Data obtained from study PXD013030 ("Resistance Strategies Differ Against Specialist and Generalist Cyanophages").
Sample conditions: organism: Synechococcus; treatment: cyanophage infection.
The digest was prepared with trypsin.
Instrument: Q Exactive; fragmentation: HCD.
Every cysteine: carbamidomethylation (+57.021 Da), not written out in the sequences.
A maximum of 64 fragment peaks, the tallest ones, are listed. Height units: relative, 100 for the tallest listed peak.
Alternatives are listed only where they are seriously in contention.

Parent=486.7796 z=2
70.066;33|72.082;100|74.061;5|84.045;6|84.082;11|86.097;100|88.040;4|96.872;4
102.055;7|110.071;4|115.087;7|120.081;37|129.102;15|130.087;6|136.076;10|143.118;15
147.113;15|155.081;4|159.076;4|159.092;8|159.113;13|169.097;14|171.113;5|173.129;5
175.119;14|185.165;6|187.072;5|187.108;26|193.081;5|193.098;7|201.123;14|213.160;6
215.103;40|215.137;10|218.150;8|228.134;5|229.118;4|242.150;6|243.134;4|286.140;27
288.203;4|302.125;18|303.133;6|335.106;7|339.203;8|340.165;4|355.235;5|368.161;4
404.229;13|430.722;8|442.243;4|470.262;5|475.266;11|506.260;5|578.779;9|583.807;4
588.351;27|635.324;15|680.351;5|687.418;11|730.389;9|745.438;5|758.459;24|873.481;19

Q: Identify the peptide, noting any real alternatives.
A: VDAVLAWAK (almost certain)

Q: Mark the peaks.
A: imm(V) 72.082, imm(K-NH3) 84.082, imm(L/I) 86.097, imm(D) 88.040, y1-H2O 129.102, y1-NH3 130.087, internal AV-CO 143.118, y1 147.113, internal DA-CO 159.076, imm(W) 159.092, internal AV 171.113, internal VL-CO 185.165, internal DA 187.072, a2 187.108, y2-NH3 201.123, internal VL 213.160, b2 215.103, y2 218.150, b3 286.140, internal AVLA 355.235, y3 404.229, internal LAWA 442.243, y4 475.266, y5 588.351, y6 687.418, y7 758.459, y8 873.481

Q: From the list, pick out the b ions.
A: b2 and b3.